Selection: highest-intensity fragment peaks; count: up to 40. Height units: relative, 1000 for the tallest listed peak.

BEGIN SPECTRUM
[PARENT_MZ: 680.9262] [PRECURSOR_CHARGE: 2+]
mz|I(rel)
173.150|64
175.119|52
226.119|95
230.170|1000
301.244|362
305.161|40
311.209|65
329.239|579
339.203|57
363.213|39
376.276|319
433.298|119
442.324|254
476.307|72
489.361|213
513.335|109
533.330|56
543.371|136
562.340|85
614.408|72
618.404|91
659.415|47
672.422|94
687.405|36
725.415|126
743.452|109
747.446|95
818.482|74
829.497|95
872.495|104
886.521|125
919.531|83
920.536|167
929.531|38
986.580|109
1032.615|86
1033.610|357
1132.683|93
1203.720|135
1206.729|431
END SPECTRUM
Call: (tmt)-VLTAEELK(tmt)
Certainty: 99%
Other possibilities: nothing close
PTMs: a TMT 6/10/11-plex tag on the N-terminus and a TMT 6/10/11-plex tag on K8; Formula: C56[13C]8H111N11[15N]2O18; Calculated monoisotopic mass: 1359.8379 Da; Cleavages seen: 7 of 7; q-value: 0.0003; Protein's organism: Canis lupus
Fragment annotation:
376.276 → y1
489.361 → y2
618.404 → y3
747.446 → y4
818.482 → y5
919.531 → y6
1032.615 → y7
329.239 → b1
442.324 → b2
543.371 → b3
614.408 → b4
743.452 → b5
872.495 → b6
301.244 → a1
230.170 → intact tag

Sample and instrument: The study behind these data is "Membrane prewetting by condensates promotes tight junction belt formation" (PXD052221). The sample analysed here came from Canis lupus familiaris. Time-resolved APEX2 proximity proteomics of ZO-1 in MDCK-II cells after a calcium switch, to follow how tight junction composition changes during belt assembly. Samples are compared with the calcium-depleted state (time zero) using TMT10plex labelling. The sample: strain: MDCK-II. Digest: trypsin. The mass spectrometer was Orbitrap Fusion Lumos.